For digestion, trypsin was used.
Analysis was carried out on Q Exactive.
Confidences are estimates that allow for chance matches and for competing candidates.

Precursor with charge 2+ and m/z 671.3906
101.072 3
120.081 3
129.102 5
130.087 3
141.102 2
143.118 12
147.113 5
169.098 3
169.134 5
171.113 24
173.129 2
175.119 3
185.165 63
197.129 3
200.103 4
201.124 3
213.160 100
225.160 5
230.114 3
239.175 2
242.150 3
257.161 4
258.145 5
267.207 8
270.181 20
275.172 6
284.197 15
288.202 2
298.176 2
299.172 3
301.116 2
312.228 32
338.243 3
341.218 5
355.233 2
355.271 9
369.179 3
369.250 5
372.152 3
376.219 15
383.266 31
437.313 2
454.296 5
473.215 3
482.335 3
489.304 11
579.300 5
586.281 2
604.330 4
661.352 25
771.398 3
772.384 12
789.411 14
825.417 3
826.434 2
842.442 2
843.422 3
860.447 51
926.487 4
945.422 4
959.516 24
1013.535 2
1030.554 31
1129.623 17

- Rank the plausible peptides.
  VLVAVAQGDLTQK
Confidence: 99%

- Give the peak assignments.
  m/z 101.072: imm. Q
m/z 129.102: y1-H2O
m/z 130.087: y1-NH3
m/z 143.118: internal-VA-CO
m/z 147.113: y1
m/z 171.113: internal-VA
m/z 185.165: a2
m/z 200.103: internal-AQ
m/z 213.160: b2
m/z 230.114: internal-TQ
m/z 242.150: internal-AVA
m/z 257.161: y2-H2O
m/z 258.145: y2-NH3
m/z 270.181: internal-VAV
m/z 275.172: y2
m/z 284.197: internal-LVA
m/z 299.172: internal-VAQ
m/z 301.116: internal-QGD
m/z 312.228: b3
m/z 341.218: internal-VAVA
m/z 355.271: a4
m/z 372.152: internal-AQGD
m/z 376.219: y3
m/z 383.266: b4
m/z 482.335: b5
m/z 489.304: y4
m/z 604.330: y5
m/z 661.352: y6
m/z 771.398: y7-H2O
m/z 772.384: y7-NH3
m/z 789.411: y7
m/z 842.442: y8-H2O
m/z 843.422: y8-NH3
m/z 860.447: y8
m/z 959.516: y9
m/z 1013.535: y10-NH3
m/z 1030.554: y10
m/z 1129.623: y11

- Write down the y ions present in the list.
  y1, y2, y3, y4, y5, y6, y7, y8, y9, y10 and y11.

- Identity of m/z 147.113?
  The peak at m/z 147.113 comes from y1, that is, the last residue (K), charge 1+.

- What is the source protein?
  histidine kinase (MXAN_6735, Q1CXM1), residues 194 to 206.

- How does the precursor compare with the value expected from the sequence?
  The calculated value is m/z 671.3905, and the resulting error is +0.2 ppm.